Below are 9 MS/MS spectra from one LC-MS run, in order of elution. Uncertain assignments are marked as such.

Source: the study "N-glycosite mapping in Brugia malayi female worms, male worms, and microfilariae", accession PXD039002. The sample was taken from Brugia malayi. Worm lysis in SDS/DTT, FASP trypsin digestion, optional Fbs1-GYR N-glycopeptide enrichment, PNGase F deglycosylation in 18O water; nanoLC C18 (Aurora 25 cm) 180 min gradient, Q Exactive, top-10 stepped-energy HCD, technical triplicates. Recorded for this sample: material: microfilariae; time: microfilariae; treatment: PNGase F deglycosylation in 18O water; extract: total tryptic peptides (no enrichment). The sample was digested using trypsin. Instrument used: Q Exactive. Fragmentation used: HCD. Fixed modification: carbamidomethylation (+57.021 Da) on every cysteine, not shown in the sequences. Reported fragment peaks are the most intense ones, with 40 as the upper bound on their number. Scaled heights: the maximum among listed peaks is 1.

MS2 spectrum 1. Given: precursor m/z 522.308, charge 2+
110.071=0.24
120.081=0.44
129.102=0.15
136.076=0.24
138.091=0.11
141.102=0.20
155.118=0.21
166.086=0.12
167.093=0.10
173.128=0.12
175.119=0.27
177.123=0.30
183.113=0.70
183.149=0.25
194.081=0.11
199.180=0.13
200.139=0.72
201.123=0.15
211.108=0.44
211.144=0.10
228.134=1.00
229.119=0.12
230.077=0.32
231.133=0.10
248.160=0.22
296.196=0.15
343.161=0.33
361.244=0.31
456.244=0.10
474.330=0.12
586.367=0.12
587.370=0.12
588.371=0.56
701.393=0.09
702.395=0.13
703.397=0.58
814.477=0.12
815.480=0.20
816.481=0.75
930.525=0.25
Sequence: NLLQVDLTK
P(correct): 65%
Other contenders: LNLDNIIAR isolated at M+2 (prob. 5%); none of these (prob. 30%)
The evidence is split between these peptides.
Precursor neutral mass: 1042.601 Da
Interpreted peaks for the leading candidate: 248.160 [y2]; 361.244 [y3]; 703.397 [y6]; 816.481 [y7]; 228.134 [b2]; 129.102 [y1-H2O]; 231.133 [y2-NH3]; 211.108 [b2-NH3]; 200.139 [a2]; 343.161 [internal QVD]; 456.244 [internal LQVD]

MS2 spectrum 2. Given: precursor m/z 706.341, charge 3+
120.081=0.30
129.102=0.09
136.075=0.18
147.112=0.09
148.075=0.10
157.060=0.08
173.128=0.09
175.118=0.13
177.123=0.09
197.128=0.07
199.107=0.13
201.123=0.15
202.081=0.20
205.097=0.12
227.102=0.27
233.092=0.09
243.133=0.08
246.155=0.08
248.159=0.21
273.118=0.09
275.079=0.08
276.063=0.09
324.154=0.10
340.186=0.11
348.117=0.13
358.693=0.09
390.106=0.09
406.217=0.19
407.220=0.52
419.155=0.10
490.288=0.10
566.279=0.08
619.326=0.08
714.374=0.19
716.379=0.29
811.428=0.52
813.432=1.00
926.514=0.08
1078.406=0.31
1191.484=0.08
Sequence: SNATNCDLSDILPPELEAR isolated at M+2
P(correct): 90%
Precursor neutral mass: 2116.001 Da (M+2 peak)
Residues the ladder does not order: S1-N2, T4-D10, P14-E17
Interpreted peaks: 175.118 [y1]; 246.155 [y2]; 714.374 [y6]; 811.428 [y7]; 406.217 [y7++]; 202.081 [b2]; 273.118 [b3]; 1078.406 [b10]; 1191.484 [b11]; 324.154 [internal PPE]; 340.186 [internal PEL]; 390.106 [internal NCD]; 566.279 [internal PPELE]

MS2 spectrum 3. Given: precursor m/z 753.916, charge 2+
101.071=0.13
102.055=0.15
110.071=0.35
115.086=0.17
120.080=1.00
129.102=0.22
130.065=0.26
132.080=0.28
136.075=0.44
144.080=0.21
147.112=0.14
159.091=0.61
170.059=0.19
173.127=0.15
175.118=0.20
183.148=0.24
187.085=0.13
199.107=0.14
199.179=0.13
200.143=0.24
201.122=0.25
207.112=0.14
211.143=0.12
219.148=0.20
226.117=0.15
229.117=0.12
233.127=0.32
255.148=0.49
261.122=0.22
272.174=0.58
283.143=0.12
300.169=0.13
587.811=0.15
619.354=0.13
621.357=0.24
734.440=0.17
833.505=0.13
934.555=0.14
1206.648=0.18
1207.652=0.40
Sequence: WLGSETVLPISFR isolated at M+2
P(correct): 40%
Other contenders: none of these (prob. 60%)
Precursor neutral mass: 1505.817 Da (M+2 peak)
Interpreted peaks: 175.118 [y1]; 619.354 [y5]; 300.169 [b2]; 272.174 [a2]; 102.055 [imm. E]; 120.080 [imm. F]; 159.091 [imm. W]

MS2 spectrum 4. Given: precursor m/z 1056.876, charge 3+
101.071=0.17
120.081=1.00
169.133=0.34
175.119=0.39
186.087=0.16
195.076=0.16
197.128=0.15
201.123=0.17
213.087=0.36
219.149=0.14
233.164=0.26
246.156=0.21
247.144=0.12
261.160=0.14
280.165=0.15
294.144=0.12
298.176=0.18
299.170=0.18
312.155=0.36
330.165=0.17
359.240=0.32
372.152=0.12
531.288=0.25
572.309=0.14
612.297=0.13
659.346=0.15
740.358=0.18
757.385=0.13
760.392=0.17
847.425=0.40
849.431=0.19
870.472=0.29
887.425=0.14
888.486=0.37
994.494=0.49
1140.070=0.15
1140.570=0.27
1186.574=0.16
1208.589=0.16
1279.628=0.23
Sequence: ETVFIQGIPVTANEQFIADVFSTQGDIAR isolated at M+2
P(correct): 90%
Precursor neutral mass: 3167.606 Da (M+2 peak)
Residues the ladder does not order: E1-V3, F4-I8, P9-I17, D19-V20, G25-D26
Interpreted peaks: 175.119 [y1]; 246.156 [y2]; 359.240 [y3]; 531.288 [y5]; 659.346 [y6]; 760.392 [y7]; 847.425 [y8]; 994.494 [y9]; 1208.589 [y11]; 1279.628 [y12]; 1140.070 [y21++]; 330.165 [b3]; 888.486 [b8]; 213.087 [b2-H2O]; 312.155 [b3-H2O]; 572.309 [b5-H2O]; 757.385 [b7-H2O]; 870.472 [b8-H2O]; 169.133 [internal PV-CO]; 186.087 [internal QG]; 197.128 [internal PV]; 201.123 [internal TV]; 219.149 [internal VF-CO]; 233.164 [internal FI-CO]; 247.144 [internal VF]; 261.160 [internal FI]; 280.165 [internal PVT-H2O]; 298.176 [internal PVT]; 299.170 [internal IQG]; 372.152 [internal NEQ]; 612.297 [internal PVTANE]; 101.071 [imm. Q]; 120.081 [imm. F]; 1140.570 [y21++ isotope]

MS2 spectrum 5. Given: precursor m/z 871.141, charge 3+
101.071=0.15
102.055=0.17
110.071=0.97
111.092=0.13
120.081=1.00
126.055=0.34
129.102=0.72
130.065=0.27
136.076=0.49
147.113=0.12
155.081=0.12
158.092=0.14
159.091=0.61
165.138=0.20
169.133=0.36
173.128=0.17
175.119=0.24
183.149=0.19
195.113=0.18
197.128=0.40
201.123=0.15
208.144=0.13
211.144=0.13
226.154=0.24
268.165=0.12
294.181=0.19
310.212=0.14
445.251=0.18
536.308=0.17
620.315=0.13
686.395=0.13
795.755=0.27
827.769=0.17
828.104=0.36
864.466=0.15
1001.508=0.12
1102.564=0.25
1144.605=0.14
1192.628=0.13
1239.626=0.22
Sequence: KPPPVLEWNPLVHTEWQLGVGGR isolated at M+2
P(correct): 90%
Precursor neutral mass: 2610.401 Da (M+2 peak)
Residues the ladder does not order: P3-V12, E15-W16, Q17-L18, G19-G22
Interpreted peaks: 175.119 [y1]; 445.251 [y5]; 686.395 [y7]; 1001.508 [y9]; 1102.564 [y10]; 1239.626 [y11]; 620.315 [y11++]; 1192.628 [y21++]; 827.769 [y22+++]; 226.154 [b2]; 158.092 [y1-NH3]; 208.144 [b2-H2O]; 864.466 [precursor-H2O+++]; 294.181 [internal PPV]; 310.212 [internal PVL]; 536.308 [internal PPVLE]; 101.071 [imm. Q]; 102.055 [imm. E]; 110.071 [imm. H]; 159.091 [imm. W]; 828.104 [y22+++ isotope]

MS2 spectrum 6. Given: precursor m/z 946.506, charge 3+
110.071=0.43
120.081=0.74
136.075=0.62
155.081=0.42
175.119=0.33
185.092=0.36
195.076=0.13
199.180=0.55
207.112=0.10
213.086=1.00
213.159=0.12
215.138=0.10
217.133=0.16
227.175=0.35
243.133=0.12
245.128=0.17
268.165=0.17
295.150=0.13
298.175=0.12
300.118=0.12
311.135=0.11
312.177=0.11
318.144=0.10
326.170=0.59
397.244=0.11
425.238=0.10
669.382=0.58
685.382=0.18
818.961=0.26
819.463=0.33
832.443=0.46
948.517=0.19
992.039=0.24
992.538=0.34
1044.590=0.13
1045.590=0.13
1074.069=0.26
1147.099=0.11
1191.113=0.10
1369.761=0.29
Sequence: LLETSFYSGTTPGLPDIVLYPFIHR isolated at M+1
P(correct): 90%
Precursor neutral mass: 2836.496 Da (M+1 peak)
Residues the ladder does not order: E3-S5, F6-Y7, G9-T11, P12-L14, P15-I17, V18-L19, P21-I23
Interpreted peaks: 175.119 [y1]; 312.177 [y2]; 669.382 [y5]; 832.443 [y6]; 1044.590 [y8]; 1369.761 [y11]; 685.382 [y11++]; 818.961 [y14++]; 948.517 [y17++]; 992.039 [y18++]; 1147.099 [y20++]; 227.175 [b2]; 295.150 [y2-NH3]; 199.180 [a2]; 155.081 [internal PG]; 185.092 [internal PD-CO]; 213.086 [internal PD]; 213.159 [internal IV]; 215.138 [internal LE-CO]; 217.133 [internal PF-CO]; 243.133 [internal LE]; 245.128 [internal PF]; 268.165 [internal PGL]; 326.170 [internal LPD]; 425.238 [internal PDIV]; 110.071 [imm. H]; 120.081 [imm. F]; 136.075 [imm. Y]; 819.463 [y14++ isotope]; 992.538 [y18++ isotope]; 1045.590 [y8 isotope]

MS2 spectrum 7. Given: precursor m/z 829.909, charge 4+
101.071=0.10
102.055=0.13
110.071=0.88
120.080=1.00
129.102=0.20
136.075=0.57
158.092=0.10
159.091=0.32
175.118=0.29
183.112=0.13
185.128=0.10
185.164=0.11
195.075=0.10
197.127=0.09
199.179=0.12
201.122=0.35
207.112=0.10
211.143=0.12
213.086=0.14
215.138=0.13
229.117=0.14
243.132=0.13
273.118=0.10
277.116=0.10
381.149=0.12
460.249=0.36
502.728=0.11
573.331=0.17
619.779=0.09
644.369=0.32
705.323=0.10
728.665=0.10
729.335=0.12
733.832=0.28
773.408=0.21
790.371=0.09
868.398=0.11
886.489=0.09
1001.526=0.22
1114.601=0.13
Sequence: DQHSALAHSGAYLDLSSFETAIDLEALGLDR isolated at M+1
P(correct): 90%
Precursor neutral mass: 3315.607 Da (M+1 peak)
Residues the ladder does not order: D1-H3, S4-G10, A11-Y12, L13-D14, S16-A21, G28-D30
Interpreted peaks: 175.118 [y1]; 460.249 [y4]; 573.331 [y5]; 644.369 [y6]; 773.408 [y7]; 886.489 [y8]; 1001.526 [y9]; 1114.601 [y10]; 381.149 [b3]; 502.728 [b10++]; 619.779 [b12++]; 733.832 [b14++]; 790.371 [b15++]; 158.092 [y1-NH3]; 273.118 [y2-NH3]; 705.323 [b7-H2O]; 868.398 [b17-H2O++]; 183.112 [internal LS-H2O]; 185.128 [internal AL]; 201.122 [internal LS]; 215.138 [internal LE-CO]; 229.117 [internal LD]; 243.132 [internal LE]; 277.116 [internal FE]; 101.071 [imm. Q]; 102.055 [imm. E]; 110.071 [imm. H]; 120.080 [imm. F]; 136.075 [imm. Y]

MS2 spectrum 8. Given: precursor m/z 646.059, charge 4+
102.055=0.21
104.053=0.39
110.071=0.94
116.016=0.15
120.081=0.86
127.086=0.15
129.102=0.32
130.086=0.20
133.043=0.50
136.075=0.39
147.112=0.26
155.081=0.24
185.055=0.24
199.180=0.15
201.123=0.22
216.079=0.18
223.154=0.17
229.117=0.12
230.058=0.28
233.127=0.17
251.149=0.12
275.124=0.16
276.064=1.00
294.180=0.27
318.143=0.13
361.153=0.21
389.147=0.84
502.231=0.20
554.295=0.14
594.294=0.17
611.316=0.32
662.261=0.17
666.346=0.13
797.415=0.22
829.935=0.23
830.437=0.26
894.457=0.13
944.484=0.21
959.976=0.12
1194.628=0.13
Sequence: CDIICMEDLVHHIFSVGPYFK isolated at M+1
P(correct): 99%
Precursor neutral mass: 2580.207 Da (M+1 peak)
Residues the ladder does not order: C1-D2, D8-V10, H12-I13, S15-V16, P18-Y19
Interpreted peaks: 147.112 [y1]; 294.180 [y2]; 554.295 [y4]; 611.316 [y5]; 797.415 [y7]; 944.484 [y8]; 1194.628 [y10]; 666.346 [y11++]; 829.935 [y14++]; 894.457 [y15++]; 959.976 [y16++]; 276.064 [b2]; 389.147 [b3]; 502.231 [b4]; 662.261 [b5]; 129.102 [y1-H2O]; 130.086 [y1-NH3]; 594.294 [y5-NH3]; 133.043 [a1]; 361.153 [a3]; 127.086 [internal GP-CO]; 155.081 [internal GP]; 201.123 [internal DI-CO]; 223.154 [internal HI-CO]; 229.117 [internal DI]; 251.149 [internal HI]; 275.124 [internal HH]; 318.143 [internal GPY]; 102.055 [imm. E]; 104.053 [imm. M]; 110.071 [imm. H]; 120.081 [imm. F]; 136.075 [imm. Y]; 830.437 [y14++ isotope]

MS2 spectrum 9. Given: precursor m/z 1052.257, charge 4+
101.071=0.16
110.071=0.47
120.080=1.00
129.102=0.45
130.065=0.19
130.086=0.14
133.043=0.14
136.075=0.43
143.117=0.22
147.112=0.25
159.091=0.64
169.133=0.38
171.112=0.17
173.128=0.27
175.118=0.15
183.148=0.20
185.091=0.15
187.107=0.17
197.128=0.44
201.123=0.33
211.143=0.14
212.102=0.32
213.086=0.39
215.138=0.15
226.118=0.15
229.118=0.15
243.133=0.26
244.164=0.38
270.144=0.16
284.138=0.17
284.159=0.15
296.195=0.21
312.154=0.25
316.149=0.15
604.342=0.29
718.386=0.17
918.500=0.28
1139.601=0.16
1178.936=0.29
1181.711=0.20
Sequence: GILEYTEDQVVSTDFTGDTHSSIFDALACISLNPNFVK isolated at M+2
P(correct): 55%
Other contenders: none of these (prob. 45%)
Precursor neutral mass: 4204.999 Da (M+2 peak)
Interpreted peaks: 147.112 [y1]; 197.128 [y3++]; 604.342 [y5]; 718.386 [y6]; 918.500 [y8]; 171.112 [b2]; 129.102 [y1-H2O]; 130.086 [y1-NH3]; 143.117 [a2]; 101.071 [imm. Q]; 110.071 [imm. H]; 120.080 [imm. F]; 133.043 [imm. C(cam)]; 136.075 [imm. Y]